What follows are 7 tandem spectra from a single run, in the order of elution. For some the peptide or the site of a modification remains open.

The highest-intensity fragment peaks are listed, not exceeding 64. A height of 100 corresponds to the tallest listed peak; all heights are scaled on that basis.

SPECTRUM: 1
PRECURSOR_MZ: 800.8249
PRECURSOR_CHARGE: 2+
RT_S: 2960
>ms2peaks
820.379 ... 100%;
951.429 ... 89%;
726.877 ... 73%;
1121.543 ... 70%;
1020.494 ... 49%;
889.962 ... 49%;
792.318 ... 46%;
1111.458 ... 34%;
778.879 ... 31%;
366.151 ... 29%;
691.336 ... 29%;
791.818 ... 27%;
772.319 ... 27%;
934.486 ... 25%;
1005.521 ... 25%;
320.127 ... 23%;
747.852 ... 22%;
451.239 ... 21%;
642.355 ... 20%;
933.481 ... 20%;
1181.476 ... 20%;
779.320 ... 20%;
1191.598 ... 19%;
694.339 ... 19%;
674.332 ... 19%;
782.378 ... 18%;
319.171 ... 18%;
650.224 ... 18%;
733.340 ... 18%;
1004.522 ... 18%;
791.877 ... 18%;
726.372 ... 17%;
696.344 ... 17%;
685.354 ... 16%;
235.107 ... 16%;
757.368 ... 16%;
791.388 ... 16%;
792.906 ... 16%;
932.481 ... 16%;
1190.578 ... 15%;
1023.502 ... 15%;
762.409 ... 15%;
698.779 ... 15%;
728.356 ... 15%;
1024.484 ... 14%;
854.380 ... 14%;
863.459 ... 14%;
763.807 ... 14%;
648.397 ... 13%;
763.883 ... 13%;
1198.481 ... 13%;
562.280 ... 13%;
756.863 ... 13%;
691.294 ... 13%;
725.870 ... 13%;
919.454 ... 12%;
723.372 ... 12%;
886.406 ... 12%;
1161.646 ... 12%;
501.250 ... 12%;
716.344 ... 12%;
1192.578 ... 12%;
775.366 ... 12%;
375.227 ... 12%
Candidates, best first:
* GFDT(-18.01)SC(+57.02)PC(+57.02)GDFIDK (80%)
Annotated peaks: {"b3": 320.127, "y3": 375.227, "b6": 650.224, "y6": 694.339, "y12++": 698.779, "y13-NH3++": 763.807, "y13++": 772.319, "precursor-H2O++": 791.818, "precursor-NH3++": 792.318, "y7": 854.380, "y8": 951.429, "y9": 1111.458, "y10-NH3": 1181.476, "y10": 1198.481}

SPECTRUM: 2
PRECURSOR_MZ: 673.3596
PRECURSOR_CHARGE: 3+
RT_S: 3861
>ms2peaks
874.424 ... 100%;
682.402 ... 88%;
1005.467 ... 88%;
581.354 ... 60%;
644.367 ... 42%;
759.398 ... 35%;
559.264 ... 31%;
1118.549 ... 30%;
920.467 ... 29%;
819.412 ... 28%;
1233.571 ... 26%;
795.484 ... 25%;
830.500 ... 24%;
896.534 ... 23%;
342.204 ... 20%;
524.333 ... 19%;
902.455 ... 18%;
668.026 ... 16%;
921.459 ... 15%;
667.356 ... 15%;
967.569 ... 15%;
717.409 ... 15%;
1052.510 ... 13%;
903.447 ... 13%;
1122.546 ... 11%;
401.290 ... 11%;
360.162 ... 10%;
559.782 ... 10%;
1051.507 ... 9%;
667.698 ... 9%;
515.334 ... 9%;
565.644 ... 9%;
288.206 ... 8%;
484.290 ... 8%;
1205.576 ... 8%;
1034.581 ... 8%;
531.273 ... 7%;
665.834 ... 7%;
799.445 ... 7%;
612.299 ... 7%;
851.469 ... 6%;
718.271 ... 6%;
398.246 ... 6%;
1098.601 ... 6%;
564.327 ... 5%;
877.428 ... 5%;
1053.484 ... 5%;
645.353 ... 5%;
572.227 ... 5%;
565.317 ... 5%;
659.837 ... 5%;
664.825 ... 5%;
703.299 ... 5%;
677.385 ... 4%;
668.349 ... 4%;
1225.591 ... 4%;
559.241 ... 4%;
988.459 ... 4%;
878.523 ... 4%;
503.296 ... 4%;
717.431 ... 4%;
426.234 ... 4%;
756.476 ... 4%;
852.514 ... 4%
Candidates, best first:
* (-18.01)-EVNPHLFTMATLTGHVIR (60%)
Annotated peaks: {"y2": 288.206, "y7++": 398.246, "y9++": 484.290, "y4": 524.333, "a5": 531.273, "b5": 559.264, "y5-NH3": 564.327, "y15+++": 565.317, "y5": 581.354, "b11++": 612.299, "b12-H2O++": 659.837, "precursor-H2O+++": 667.356, "y6": 682.402, "y7": 795.484, "b7": 819.412, "y8-H2O": 878.523, "y8": 896.534, "b8-H2O": 902.455, "b8-NH3": 903.447, "b8": 920.467, "y9": 967.569, "b9": 1051.507, "y10": 1098.601, "b10": 1122.546, "b11-H2O": 1205.576}

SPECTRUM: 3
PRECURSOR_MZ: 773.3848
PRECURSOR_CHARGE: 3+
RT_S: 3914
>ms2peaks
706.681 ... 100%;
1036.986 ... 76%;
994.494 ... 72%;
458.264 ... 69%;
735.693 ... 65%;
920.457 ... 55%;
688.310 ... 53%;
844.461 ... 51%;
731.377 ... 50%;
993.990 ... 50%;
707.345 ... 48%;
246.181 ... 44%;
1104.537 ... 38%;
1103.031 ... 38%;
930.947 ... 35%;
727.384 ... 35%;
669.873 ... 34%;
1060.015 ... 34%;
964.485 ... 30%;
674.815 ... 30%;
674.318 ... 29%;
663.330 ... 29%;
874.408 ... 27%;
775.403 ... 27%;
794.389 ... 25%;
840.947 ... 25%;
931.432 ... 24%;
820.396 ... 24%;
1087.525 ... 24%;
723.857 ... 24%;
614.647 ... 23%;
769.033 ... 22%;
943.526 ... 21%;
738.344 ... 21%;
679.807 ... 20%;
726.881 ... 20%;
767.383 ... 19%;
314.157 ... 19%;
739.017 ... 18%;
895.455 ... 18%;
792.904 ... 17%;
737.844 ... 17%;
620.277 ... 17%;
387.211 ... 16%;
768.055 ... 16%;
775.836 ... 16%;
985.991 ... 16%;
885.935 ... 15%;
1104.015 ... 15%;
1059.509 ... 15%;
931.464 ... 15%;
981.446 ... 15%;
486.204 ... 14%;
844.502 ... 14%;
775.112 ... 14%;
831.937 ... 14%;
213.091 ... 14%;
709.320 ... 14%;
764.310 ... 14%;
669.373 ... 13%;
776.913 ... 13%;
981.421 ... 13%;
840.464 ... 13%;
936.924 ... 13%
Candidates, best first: no peptide assigned

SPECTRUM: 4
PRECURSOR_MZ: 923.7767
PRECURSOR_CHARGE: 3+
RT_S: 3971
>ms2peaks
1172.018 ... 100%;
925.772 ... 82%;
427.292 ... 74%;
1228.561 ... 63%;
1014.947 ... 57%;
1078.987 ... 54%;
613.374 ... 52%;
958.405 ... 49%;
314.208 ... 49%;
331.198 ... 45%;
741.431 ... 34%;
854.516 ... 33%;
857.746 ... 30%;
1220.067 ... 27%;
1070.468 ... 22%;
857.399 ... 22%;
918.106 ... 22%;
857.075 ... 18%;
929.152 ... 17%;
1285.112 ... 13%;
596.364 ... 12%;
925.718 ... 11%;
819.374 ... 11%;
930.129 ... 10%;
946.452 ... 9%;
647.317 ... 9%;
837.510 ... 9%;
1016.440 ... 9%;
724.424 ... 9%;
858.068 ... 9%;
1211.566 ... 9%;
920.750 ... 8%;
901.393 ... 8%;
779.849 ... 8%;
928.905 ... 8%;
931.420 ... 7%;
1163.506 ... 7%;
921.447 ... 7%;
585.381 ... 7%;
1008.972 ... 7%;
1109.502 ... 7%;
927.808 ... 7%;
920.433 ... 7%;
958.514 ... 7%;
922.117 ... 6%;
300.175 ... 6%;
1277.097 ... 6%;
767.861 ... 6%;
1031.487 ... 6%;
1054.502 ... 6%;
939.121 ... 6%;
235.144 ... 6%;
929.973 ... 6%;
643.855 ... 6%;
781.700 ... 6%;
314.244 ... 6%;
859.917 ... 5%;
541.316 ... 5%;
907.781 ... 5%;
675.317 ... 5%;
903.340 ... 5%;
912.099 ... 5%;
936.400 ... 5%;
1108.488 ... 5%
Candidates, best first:
* SIIIWQLNN(+0.98)QHDPTGESTSC(+57.02)GVPSK (55%)
* SIIIWQLNNQ(+0.98)HDPTGESTSC(+57.02)GVPSK (30%)
* SIIIWQLN(+0.98)NQHDPTGESTSC(+57.02)GVPSK (15%)
The site of the modification is ambiguous.
Annotated peaks for the first candidate: {"y5-H2O++": 235.144, "b3": 314.208, "y3": 331.198, "b4": 427.292, "internal IIWQ": 541.316, "b5": 613.374, "y6": 647.317, "b6": 741.431, "y15++": 779.849, "y22+++": 819.374, "b7": 854.516, "y23+++": 857.075, "b15++": 859.917, "y17++": 901.393, "precursor-NH3+++": 918.106, "y18++": 958.405, "y19++": 1014.947, "y20-NH3++": 1070.468, "y20++": 1078.987, "y11": 1108.488, "y21-NH3++": 1163.506, "y21++": 1172.018, "b22-NH3++": 1211.566, "b22++": 1220.067, "y22++": 1228.561, "y23++": 1285.112}

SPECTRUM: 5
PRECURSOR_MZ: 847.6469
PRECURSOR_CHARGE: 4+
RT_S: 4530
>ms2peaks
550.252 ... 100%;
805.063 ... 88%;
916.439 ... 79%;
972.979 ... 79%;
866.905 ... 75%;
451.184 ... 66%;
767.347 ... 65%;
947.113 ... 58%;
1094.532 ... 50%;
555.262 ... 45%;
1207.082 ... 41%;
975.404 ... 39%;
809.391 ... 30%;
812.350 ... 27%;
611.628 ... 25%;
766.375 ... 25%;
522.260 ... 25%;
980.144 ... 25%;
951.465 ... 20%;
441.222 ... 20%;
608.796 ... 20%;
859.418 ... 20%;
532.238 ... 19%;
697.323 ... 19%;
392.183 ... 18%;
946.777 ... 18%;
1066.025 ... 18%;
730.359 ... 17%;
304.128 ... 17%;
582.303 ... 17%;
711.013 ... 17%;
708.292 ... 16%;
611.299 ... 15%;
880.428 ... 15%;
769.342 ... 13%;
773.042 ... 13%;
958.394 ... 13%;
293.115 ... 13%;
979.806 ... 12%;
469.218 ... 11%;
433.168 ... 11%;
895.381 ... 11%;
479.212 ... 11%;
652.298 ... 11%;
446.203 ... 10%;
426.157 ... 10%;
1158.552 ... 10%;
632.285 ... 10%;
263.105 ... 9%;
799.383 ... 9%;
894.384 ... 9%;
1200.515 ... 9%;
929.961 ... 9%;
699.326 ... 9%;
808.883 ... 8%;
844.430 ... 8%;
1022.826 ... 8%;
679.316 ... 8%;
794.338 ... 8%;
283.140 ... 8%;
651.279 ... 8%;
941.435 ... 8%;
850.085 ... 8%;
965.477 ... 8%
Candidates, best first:
* AGYEVFDYPQGWLVDNTN(+0.98)VHQALPDHENR with an M+2 precursor (45%)
* AGYEVFDYPQGWLVDN(+0.98)TNVHQALPDHENR with an M+2 precursor (5%)
* AGYEVFDYPQGWLVDNTNVHQALPDHENR with an M+3 precursor (5%)
Deamidation and a 13C precursor both add about 1 Da.
Annotated peaks for the first candidate: {"y4": 555.262, "y10++": 608.796, "y13++": 766.375, "y6": 767.347, "y7": 880.428, "y8": 951.465}

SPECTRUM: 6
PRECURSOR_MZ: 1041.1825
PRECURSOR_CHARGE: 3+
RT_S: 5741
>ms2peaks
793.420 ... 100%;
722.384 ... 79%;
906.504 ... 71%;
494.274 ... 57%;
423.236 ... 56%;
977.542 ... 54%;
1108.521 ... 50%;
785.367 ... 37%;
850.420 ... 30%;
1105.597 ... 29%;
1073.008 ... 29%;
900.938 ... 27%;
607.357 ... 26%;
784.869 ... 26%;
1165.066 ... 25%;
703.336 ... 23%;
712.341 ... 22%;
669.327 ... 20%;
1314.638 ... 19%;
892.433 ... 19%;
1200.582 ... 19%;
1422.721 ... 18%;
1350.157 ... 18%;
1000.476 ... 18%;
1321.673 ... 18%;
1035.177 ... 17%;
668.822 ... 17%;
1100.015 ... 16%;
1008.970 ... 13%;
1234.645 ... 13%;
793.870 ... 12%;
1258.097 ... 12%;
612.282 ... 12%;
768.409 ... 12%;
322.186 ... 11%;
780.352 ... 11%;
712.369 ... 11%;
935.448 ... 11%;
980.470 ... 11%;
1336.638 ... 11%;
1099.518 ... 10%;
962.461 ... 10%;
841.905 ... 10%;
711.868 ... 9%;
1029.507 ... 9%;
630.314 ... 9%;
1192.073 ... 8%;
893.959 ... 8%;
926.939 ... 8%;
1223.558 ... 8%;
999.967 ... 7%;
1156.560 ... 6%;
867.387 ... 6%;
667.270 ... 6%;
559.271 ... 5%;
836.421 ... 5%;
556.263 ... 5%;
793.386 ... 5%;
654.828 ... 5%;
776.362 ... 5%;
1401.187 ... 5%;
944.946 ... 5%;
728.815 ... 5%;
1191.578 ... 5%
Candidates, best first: unidentified

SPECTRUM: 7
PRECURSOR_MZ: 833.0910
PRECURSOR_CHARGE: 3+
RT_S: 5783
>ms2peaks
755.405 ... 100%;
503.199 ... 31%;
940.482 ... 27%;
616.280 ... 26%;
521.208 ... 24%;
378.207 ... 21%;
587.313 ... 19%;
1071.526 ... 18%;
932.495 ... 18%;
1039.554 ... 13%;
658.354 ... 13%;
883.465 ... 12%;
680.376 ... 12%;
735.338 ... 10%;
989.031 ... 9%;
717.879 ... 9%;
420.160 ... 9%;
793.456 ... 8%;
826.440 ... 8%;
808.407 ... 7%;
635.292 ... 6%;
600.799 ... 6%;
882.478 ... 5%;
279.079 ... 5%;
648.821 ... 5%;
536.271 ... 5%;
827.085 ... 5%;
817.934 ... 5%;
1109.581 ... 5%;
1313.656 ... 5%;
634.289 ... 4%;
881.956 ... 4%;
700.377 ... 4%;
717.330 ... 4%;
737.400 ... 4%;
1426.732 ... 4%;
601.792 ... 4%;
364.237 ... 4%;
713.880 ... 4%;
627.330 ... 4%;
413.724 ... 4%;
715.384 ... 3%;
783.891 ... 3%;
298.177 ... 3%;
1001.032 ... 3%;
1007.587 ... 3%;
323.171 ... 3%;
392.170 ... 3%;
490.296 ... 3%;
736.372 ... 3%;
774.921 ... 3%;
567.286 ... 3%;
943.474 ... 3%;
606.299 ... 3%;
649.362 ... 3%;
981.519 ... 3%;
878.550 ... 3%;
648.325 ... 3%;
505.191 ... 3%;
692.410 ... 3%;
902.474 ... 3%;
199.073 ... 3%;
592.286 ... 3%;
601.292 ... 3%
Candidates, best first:
* C(+39.99)YITLTQSLHLIMGGAPAGPAGTGK (70%)
Annotated peaks: {"a2": 279.079, "internal PAGP": 323.171, "internal LHL": 364.237, "y9++": 378.207, "a3": 392.170, "y10++": 413.724, "b3": 420.160, "b4-H2O": 503.199, "b4": 521.208, "y13++": 536.271, "y7": 587.313, "b10-NH3++": 592.286, "b10++": 600.799, "a5": 606.299, "b5-H2O": 616.280, "b5": 634.289, "b11-H2O++": 648.325, "b11-NH3++": 648.821, "y8": 658.354, "b12++": 713.880, "b6-H2O": 717.330, "y16++": 717.879, "b6": 735.338, "y9-H2O": 737.400, "y9": 755.405, "y18++": 817.934, "y10": 826.440, "precursor-H2O+++": 827.085, "y19++": 881.956, "y11": 883.465, "y20++": 932.495, "y12": 940.482, "y21++": 989.031, "y22++": 1039.554, "y13": 1071.526, "b11": 1313.656, "b12": 1426.732}

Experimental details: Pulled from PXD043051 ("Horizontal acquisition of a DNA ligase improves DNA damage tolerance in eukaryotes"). Organism: Adineta vaga. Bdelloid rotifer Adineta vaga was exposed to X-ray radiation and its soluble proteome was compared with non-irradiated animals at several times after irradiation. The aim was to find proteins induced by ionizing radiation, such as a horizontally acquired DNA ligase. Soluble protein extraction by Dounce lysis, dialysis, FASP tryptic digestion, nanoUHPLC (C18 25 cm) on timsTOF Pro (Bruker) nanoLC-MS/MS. Experimental condition: material: whole animal soluble protein extract. The digesting enzyme was trypsin. Measured on timsTOF Pro.